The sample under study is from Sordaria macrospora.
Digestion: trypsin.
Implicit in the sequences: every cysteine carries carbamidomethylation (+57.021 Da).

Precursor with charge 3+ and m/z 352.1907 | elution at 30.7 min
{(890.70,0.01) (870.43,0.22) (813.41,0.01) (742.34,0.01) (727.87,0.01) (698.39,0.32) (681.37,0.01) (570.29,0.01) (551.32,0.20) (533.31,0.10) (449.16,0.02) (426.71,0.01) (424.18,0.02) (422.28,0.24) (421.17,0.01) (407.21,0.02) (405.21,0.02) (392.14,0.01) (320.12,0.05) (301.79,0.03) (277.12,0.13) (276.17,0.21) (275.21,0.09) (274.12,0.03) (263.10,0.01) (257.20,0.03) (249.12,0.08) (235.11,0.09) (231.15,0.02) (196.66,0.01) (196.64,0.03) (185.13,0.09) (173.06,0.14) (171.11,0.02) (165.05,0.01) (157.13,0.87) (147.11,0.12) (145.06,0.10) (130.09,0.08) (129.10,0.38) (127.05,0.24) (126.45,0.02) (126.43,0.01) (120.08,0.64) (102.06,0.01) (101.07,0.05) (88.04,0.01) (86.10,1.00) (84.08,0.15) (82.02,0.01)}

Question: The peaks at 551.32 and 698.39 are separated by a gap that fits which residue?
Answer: Delta = 147.07; match: phenylalanine (F) (residue mass 147.07).

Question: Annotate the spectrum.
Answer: 147.11 -> y1 +K, 275.21 -> y2 +K, 422.28 -> y3 +F, 551.32 -> y4 +E, 698.39 -> y5 +F, 813.41 -> y6 +D, 407.21 -> y6²⁺, 870.43 -> y7 +G, 185.13 -> b2 +AI, 129.10 -> y1-H2O, 130.09 -> y1-NH3, 257.20 -> y2-H2O, 533.31 -> y4-H2O, 426.71 -> y7-H2O²⁺, 157.13 -> a2, 145.06 -> internal GD-CO, 171.11 -> internal IG, 173.06 -> internal GD, 235.11 -> internal DF-CO, 249.12 -> internal FE-CO, 263.10 -> internal DF, 276.17 -> internal FK, 277.12 -> internal FE, 320.12 -> internal GDF, 392.14 -> internal DFE, 405.21 -> internal EFK, 424.18 -> internal FEF, 449.16 -> internal GDFE, 84.08 -> Imm-K-NH3, 86.10 -> Imm-L/I, 88.04 -> Imm-D, 102.06 -> Imm-E, 120.08 -> Imm-F

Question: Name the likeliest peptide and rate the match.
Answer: AIGDFEFKK (confident, 99%)

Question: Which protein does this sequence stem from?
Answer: Protein phosphatase 2C homolog 2 (SMACR_06516, A0A8S8ZGC1), residues 195 to 203.

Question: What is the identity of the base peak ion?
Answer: The annotation at m/z 86.10 is Imm-L/I, which stands for the immonium ion of leucine or isoleucine.

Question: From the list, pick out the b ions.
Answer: b2.